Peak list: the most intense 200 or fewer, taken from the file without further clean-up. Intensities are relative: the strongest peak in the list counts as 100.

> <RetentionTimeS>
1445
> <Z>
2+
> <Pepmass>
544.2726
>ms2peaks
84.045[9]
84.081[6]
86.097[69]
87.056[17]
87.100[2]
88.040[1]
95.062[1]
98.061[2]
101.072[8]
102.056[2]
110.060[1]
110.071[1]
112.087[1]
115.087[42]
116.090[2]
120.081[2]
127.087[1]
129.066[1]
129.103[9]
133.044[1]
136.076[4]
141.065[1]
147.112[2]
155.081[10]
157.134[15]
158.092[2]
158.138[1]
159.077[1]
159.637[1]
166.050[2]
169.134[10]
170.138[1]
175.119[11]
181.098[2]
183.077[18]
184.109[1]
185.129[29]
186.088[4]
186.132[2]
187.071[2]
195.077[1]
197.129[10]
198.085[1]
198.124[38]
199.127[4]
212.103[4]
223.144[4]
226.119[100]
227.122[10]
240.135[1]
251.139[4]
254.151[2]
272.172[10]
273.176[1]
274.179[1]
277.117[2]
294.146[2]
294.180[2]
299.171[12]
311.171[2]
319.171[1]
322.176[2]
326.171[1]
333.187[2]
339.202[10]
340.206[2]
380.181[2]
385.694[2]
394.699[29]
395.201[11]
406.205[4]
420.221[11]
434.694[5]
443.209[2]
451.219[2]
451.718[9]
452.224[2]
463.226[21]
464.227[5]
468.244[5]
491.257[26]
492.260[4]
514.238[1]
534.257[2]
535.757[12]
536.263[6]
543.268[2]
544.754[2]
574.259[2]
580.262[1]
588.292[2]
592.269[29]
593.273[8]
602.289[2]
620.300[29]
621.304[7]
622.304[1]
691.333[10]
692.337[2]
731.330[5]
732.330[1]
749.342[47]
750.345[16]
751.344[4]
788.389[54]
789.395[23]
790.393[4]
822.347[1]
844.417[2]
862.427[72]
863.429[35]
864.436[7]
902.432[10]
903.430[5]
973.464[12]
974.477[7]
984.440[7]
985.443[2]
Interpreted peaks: 175.119 y1 +R | 333.187 y3 +SA | 420.221 y4 +S | 491.257 y5 +A | 620.300 y6 +E | 749.342 y7 +E | 862.427 y8 +L | 98.061 b1 +[Delta:H(2)C(2)]-A | 226.119 b2 +Q | 339.202 b3 +L | 468.244 b4 +E | 158.092 y1-17 | 602.289 y6-18 | 731.330 y7-18 | 844.417 y8-18 | 973.464 y9-17 | 322.176 b3-17 | 451.219 b4-17 | 580.262 b5-17 | 198.124 a2 | 535.757 precursor-17(2+) | 141.065 internal-AS-18 | 159.077 internal-AS | 84.045 imm(E-18) | 86.097 imm(L/I) | 101.072 imm(Q) | 102.056 imm(E) | 112.087 imm(R-17) | 87.100 imm(L/I) iso1 | 199.127 a2 iso1 | 227.122 b2 iso1 | 340.206 b3 iso1 | 492.260 y5 iso1 | 536.263 precursor-17(2+) iso1 | 621.304 y6 iso1 | 622.304 y6 iso2 | 732.330 y7-18 iso1 | 750.345 y7 iso1 | 751.344 y7 iso2 | 863.429 y8 iso1 | 864.436 y8 iso2
Leading candidate: [Delta:H(2)C(2)]-AQLEEASSAR (medium, 80%); else anything else (very low, 20%)
Measured neutral mass: 1086.531 Da

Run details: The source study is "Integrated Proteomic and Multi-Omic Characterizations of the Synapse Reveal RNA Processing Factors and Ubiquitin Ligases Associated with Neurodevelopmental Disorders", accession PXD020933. Species in the dataset: Homo sapiens and Mus musculus. The study maps the composition of the excitatory synapse by proteomics of postsynaptic density (PSD) preparations from human iPSC-derived induced neurons and third-trimester fetal human cortex. It also maps the interactors of the neurodevelopmental disorder proteins CUL3 and DDX3X by immunoprecipitation from adult mouse cortex, with IgG as control. Sample conditions: strain: hiPSC-derived induced neurons; material: induced neurons; time: 3 weeks; extract: postsynaptic density fraction. Digestion was done with trypsin. Instrument: Q Exactive, HCD.